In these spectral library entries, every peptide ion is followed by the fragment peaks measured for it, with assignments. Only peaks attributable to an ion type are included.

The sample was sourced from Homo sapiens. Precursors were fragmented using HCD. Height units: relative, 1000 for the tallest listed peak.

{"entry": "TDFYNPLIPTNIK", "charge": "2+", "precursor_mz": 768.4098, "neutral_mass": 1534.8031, "moz": [120.08, 136.08, 147.11, 183.15, 189.09, 211.14, 217.08, 278.11, 283.14, 311.14, 313.15, 325.19, 364.15, 425.18, 426.24, 448.28, 499.22, 527.21, 554.33, 555.31, 572.34, 624.23, 641.26, 685.43, 798.51, 895.56, 1009.61, 1172.67], "y": [573, 151, 44, 56, 52, 67, 250, 57, 117, 51, 85, 63, 295, 64, 117, 46, 53, 40, 50, 40, 1000, 56, 43, 147, 55, 687, 173, 59], "label": ["immonium F", "immonium Y", "y1", "int PL-CO", "a2", "int PL", "b2", "int YN", "int FY-CO", "int FY", "int PTN", "int NPL", "b3", "int FYN", "int IPTN", "y8^2", "a4", "b4", "y5-H2O", "y5-NH3", "y5", "b5-NH3", "b5", "y6", "y7", "y8", "y9", "y10"]}
ID confidence: 99%

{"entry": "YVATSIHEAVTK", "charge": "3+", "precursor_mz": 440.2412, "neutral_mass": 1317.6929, "moz": [102.06, 110.07, 129.10, 130.09, 136.08, 145.10, 147.11, 173.09, 201.12, 235.15, 248.16, 263.14, 342.69, 418.27, 437.21, 442.75, 493.27, 519.78, 528.79, 547.31, 684.37, 884.49], "y": [43, 144, 344, 203, 1000, 68, 259, 48, 60, 501, 95, 69, 87, 45, 40, 76, 94, 42, 107, 63, 148, 61], "label": ["immonium E", "immonium H", "y1-H2O", "y1-NH3", "immonium Y", "int AT-CO", "y1", "int AT", "y4-NH3^2", "a2", "y2", "b2", "y6^2", "y4", "int HEAV", "y8^2", "y9^2", "y10-H2O^2", "y10^2", "y5", "y6", "y8"]}
ID confidence: 99%

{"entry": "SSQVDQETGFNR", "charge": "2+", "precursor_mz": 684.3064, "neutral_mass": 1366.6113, "moz": [157.06, 175.07, 175.12, 198.09, 216.10, 272.13, 285.12, 289.16, 303.13, 343.16, 374.20, 402.20, 436.23, 493.25, 588.28, 594.30, 705.33, 723.34, 833.39, 834.37, 851.40, 948.41, 949.40, 966.42, 1065.49], "y": [40, 36, 138, 44, 88, 41, 142, 127, 215, 37, 42, 45, 41, 339, 148, 552, 80, 346, 74, 256, 446, 74, 45, 1000, 411], "label": ["b2-H2O", "b2", "y1", "int SQ-H2O", "int SQ", "y2-NH3", "b3-H2O", "y2", "b3", "int QVD", "a4", "b4", "y3", "y4", "y10-H2O^2", "y5", "y6-H2O", "y6", "y7-H2O", "y7-NH3", "y7", "y8-H2O", "y8-NH3", "y8", "y9"]}
ID confidence: 99%